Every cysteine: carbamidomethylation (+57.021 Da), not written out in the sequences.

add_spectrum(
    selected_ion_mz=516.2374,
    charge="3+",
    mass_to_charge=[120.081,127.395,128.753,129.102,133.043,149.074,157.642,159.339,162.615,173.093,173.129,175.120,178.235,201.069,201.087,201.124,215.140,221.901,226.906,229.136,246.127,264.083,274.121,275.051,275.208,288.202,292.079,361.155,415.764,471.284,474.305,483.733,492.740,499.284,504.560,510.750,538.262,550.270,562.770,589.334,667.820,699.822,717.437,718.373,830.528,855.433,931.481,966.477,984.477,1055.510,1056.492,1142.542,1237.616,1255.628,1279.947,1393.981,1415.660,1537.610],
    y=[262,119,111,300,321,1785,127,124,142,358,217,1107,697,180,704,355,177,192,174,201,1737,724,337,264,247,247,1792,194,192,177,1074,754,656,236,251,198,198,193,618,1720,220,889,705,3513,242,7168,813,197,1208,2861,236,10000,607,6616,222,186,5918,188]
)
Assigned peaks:
- 1142.542: y10
- 855.433: y7
- 1255.628: y11
- 1415.660: y12
- 718.373: y6
- 1055.510: y9
- 292.079: b2
- 246.127: int CL-CO
- 589.334: y5
- 984.477: y8
- 175.120: y1
- 474.305: y4
- 699.822: y12-NH3 2+
- 483.733: y8-H2O 2+
- 264.083: a2
- 201.087: int AE
- 492.740: y8 2+
- 562.770: y10-H2O 2+
- 1237.616: y11-H2O
- 173.093: int AE-CO
- 201.124: int LS
- 274.121: int CL
- 133.043: C(cam) immonium
- 288.202: y2
- 173.129: int LS-CO
- 361.155: int CLS
Suggested sequence: MCLSAEHEDSVLR (0.99)
Mods: only the fixed ones
Formula: C62H103N19O23S2
Calculated monoisotopic mass: 1545.6916 Da
Explained intensity: 84%
Cleavages seen: 11 of 12
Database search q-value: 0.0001
Protein match: Phenylalanine--tRNA ligase beta subunit (LOC113507104, A0A7E5WY30)
Position in protein: 333-345
Taxon: Trichoplusia ni
Precursor neutral mass: 1545.690 Da
Stretches of unproven order: S10-V11

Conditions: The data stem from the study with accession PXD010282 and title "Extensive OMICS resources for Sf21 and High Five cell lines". Species in the dataset: Spodoptera frugiperda and Trichoplusia ni. Recorded for this sample: strain: High Five; material: cells; extract: tryptic peptides, high pH reversed-phase prefractionated; method: MaxQuant Andromeda peak list, HCD FTMS. The peptides come from proteins digested with trypsin. Note that fragments of known charge are reported as if singly charged.